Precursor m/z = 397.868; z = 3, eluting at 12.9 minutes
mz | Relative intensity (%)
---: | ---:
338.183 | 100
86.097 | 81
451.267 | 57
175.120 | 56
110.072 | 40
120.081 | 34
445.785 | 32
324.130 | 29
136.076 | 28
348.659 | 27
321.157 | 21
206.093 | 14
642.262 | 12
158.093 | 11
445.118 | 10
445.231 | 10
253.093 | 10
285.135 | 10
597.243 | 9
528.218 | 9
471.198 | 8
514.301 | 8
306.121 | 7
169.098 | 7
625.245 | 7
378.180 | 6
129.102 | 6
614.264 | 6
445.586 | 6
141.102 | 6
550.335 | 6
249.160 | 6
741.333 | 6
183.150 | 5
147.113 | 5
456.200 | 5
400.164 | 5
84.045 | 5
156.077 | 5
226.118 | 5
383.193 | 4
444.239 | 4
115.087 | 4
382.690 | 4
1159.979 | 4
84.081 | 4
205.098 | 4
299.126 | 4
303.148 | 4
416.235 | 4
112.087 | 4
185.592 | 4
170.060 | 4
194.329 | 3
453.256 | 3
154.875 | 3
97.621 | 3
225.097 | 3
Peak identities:
mz,ion
175.120,y1
338.183,y2
451.267,y3
550.335,y4
324.130,b3
471.198,b4
528.218,b5
642.262,b6
741.333,b7
158.093,y1-NH3
321.157,y2-NH3
306.121,b3-H2O
614.264,a6
205.098,FG internal
225.097,DH-CO internal
253.093,DH internal
285.135,HF internal
400.164,DHF internal
456.200,HFGN internal
86.097,Imm-L/I
110.072,Imm-H
112.087,Imm-R-NH3
120.081,Imm-F
136.076,Imm-Y
Likeliest peptide: ADHFGNVIYR
Conf.: 0.99
Elemental formula: C54H78N16O15; Backbone bonds with an ion: 7 of 9; Precursor neutral mass: 1190.582 Da; Residues whose order the peaks leave open: A1-H3

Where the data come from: Digestion protease: trypsin. Spectra were acquired by HCD fragmentation; the instrument was Q Exactive.